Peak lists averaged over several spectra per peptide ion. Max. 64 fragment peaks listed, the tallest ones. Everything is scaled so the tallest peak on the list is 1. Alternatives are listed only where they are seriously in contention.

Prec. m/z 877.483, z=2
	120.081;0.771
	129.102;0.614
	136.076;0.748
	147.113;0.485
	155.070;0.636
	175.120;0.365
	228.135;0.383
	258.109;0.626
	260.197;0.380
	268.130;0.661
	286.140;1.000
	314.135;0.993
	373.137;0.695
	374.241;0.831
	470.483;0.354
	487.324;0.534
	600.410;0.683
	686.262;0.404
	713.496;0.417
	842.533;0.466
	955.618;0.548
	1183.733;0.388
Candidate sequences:
- (+27.99)-EGVQEDILEILLNLK - 0.99
Mods: formylation on the N-terminus
Chemical formula: C78H132N18O27
Explained intensity: 73%
Bonds covered: 11 of 14
Protein match: DNA-directed RNA polymerase subunit alpha (rpoA, P0A7Z4)
Ion assignments: 286.14 = a3 | 314.14 = b3 | 374.24 = y3 | 373.14 = QED internal | 600.41 = y5 | 258.11 = QE internal | 129.10 = y1-H2O | 955.62 = y8 | 487.32 = y4 | 147.11 = y1 | 842.53 = y7 | 713.50 = y6 | 686.26 = b6 | 1183.73 = y10 | 228.14 = VQ internal | 260.20 = y2

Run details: The specimen is from Escherichia coli. Fragmentation | HCD.